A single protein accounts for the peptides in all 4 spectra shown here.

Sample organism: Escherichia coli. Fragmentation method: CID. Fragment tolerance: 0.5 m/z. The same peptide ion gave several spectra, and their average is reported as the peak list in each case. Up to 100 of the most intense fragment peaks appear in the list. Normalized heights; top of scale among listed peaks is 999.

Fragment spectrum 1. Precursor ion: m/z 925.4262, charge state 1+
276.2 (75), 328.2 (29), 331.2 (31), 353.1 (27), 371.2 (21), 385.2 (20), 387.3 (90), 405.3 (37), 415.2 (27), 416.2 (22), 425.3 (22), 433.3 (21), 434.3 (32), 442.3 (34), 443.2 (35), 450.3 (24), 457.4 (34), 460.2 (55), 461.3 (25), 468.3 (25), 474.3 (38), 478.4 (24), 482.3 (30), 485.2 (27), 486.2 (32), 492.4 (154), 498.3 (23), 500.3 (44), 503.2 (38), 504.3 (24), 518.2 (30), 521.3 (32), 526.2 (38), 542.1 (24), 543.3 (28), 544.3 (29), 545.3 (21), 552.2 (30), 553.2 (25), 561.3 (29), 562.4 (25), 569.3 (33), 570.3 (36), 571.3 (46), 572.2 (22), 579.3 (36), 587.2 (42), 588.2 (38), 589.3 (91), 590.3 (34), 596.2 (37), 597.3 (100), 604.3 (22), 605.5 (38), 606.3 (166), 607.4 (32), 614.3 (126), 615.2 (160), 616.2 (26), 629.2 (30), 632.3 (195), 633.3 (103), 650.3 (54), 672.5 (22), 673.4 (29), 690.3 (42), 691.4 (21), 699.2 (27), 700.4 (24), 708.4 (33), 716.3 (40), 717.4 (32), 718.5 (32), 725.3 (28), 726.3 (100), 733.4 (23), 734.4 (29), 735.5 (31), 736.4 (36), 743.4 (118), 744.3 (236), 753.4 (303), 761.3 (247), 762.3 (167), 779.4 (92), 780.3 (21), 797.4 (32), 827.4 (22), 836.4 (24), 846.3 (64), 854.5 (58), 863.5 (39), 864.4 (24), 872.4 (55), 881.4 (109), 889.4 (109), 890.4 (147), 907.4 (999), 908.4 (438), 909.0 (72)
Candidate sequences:
- ATFNSEEK 0.99
Annotated peaks: 387.3 (y3-H2O), 492.4 (y4), 589.3 (y5-NH3), 590.3 (y5-NH3 iso1), 606.3 (y5), 607.4 (y5 iso1), 632.3 (b6-H2O), 633.3 (b6-H2O iso1), 753.4 (y6), 761.3 (b7-H2O), 779.4 (b7), 780.3 (b7 iso1), 907.4 (parent-H2O)

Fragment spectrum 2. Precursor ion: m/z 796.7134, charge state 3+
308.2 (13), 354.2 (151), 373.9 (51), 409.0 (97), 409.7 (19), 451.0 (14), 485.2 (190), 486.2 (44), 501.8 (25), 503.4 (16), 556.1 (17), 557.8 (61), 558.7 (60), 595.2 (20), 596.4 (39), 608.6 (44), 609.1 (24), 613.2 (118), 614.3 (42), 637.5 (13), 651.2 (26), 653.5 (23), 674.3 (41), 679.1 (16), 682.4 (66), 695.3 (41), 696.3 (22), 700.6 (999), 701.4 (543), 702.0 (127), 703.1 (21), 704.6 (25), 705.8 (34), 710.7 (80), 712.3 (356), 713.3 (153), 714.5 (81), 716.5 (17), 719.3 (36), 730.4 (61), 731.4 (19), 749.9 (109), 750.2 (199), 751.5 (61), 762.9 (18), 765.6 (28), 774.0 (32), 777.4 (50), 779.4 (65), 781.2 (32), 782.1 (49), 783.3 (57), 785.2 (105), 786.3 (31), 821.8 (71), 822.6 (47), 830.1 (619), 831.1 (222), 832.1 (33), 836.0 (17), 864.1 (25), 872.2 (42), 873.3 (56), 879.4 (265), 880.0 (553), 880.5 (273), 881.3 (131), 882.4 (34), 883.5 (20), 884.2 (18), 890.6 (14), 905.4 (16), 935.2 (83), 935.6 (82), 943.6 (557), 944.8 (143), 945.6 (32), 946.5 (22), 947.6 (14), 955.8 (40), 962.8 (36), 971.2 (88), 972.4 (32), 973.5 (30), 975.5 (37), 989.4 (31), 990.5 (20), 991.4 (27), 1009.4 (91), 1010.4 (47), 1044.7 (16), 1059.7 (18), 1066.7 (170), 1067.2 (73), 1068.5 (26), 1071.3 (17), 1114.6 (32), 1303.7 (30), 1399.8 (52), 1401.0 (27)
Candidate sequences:
- EQNMQVC[Carbamidomethyl]VPSTPAQVYHMLR 0.99
Annotated peaks: 354.2 (b3-H2O), 485.2 (b4-H2O), 608.6 (y10²⁺), 613.2 (b5-H2O), 700.6 (y12²⁺), 712.3 (b6-H2O), 713.3 (b6-H2O iso1), 719.3 (y5), 730.4 (b6), 731.4 (b6 iso1), 750.2 (y13²⁺), 830.1 (y14²⁺), 873.3 (b7-NH3), 879.4 (y15²⁺), 943.6 (y16²⁺), 989.4 (b8), 990.5 (b8 iso1), 1009.4 (y17²⁺), 1068.5 (b9-H2O), 1114.6 (y9), 1399.8 (y12), 1401.0 (y12 iso1)

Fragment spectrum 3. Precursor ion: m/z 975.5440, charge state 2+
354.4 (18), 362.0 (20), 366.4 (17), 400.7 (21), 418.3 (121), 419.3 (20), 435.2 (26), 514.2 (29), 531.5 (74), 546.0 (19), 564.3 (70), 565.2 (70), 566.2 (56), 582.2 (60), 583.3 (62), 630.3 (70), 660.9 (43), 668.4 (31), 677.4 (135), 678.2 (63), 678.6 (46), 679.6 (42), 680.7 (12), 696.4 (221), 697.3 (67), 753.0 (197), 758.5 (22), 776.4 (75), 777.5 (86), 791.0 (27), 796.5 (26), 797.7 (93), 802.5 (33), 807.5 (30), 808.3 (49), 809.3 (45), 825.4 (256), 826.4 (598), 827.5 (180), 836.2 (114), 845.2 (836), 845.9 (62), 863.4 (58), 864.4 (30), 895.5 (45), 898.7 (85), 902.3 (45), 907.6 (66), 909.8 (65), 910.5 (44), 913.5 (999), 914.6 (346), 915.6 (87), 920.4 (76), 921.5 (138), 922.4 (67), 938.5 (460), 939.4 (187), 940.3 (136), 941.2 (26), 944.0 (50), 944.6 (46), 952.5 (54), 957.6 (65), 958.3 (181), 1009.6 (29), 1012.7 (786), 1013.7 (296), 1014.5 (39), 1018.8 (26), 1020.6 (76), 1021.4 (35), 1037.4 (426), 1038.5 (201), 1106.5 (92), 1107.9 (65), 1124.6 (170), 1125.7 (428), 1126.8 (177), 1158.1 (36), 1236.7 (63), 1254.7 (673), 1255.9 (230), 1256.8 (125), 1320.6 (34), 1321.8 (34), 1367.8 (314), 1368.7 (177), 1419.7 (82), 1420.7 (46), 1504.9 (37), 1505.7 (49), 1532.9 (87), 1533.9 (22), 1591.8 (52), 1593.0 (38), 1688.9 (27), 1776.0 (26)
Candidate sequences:
- FNPSHLEIVSPVVIGSVR 0.99
Annotated peaks: 418.3 (y4), 419.3 (y4 iso1), 514.2 (y5-NH3), 565.2 (b5-H2O), 583.3 (b5), 630.3 (y6), 668.4 (a6), 696.4 (b6), 697.3 (b6 iso1), 753.0 (y14²⁺), 796.5 (y15²⁺), 807.5 (b7-H2O), 808.3 (b7-NH3), 825.4 (b7), 826.4 (y8), 827.5 (y8 iso1), 836.2 (y16-H2O²⁺), 845.2 (y16²⁺), 895.5 (y9-H2O), 910.5 (a8), 913.5 (y9), 914.6 (y9 iso1), 920.4 (b8-H2O), 921.5 (b8-NH3), 922.4 (b8-NH3 iso1), 938.5 (b8), 939.4 (b8 iso1), 1009.6 (a9), 1012.7 (y10), 1013.7 (y10 iso1), 1020.6 (b9-NH3), 1021.4 (b9-NH3 iso1), 1037.4 (b9), 1038.5 (b9 iso1), 1106.5 (b10-H2O), 1124.6 (b10), 1125.7 (y11), 1126.8 (y11 iso1), 1236.7 (y12-H2O), 1254.7 (y12), 1320.6 (b12), 1367.8 (y13), 1368.7 (y13 iso1), 1419.7 (b13), 1420.7 (b13 iso1), 1532.9 (b14), 1533.9 (b14 iso1), 1688.9 (y16), 1776.0 (b17)

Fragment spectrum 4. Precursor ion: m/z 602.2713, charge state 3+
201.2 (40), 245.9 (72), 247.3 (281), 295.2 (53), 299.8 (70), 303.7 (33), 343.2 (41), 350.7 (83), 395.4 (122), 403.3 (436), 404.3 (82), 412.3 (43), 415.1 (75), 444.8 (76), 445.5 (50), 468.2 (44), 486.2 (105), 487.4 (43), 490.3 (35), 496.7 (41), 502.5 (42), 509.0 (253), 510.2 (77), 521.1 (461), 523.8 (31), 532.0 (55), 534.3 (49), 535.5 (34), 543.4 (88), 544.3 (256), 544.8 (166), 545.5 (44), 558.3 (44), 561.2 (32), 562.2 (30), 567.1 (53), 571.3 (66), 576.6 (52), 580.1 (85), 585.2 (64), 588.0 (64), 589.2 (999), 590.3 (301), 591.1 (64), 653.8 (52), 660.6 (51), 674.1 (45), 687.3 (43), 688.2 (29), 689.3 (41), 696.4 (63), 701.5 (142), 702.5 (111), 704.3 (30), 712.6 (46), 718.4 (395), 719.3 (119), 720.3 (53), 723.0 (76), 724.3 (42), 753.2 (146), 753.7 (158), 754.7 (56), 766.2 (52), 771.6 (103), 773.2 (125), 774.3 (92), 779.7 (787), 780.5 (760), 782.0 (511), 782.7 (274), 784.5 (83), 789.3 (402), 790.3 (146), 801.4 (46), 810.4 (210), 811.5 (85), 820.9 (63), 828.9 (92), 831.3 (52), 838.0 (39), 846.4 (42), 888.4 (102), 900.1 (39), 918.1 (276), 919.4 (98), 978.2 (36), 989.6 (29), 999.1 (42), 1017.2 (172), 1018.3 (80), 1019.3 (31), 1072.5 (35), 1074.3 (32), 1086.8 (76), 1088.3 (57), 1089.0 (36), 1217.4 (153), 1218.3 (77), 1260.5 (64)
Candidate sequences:
- DALDAGDC[Carbamidomethyl]VVAEWRPM 0.99
Annotated peaks: 247.3 (y2), 395.4 (y6²⁺), 403.3 (y3), 404.3 (y3 iso1), 415.1 (b4), 486.2 (b5), 487.4 (b5 iso1), 509.0 (b10²⁺), 543.4 (b6), 544.3 (b11²⁺), 589.2 (y4), 590.3 (y4 iso1), 660.6 (y11²⁺), 718.4 (y5), 719.3 (y5 iso1), 753.7 (y13²⁺), 779.7 (b14²⁺), 789.3 (y6), 790.3 (y6 iso1), 888.4 (y7)

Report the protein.
2-oxoglutarate dehydrogenase E1 component (sucA, P0AFG3).

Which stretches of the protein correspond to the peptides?
ATFNSEEK (193-200), FNPSHLEIVSPVVIGSVR (318-335), DALDAGDCVVAEWRPM (511-526), EQNMQVCVPSTPAQVYHMLR (743-762).

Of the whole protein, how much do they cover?
The sequence coverage is 62 of 933 residues, equal to 7%.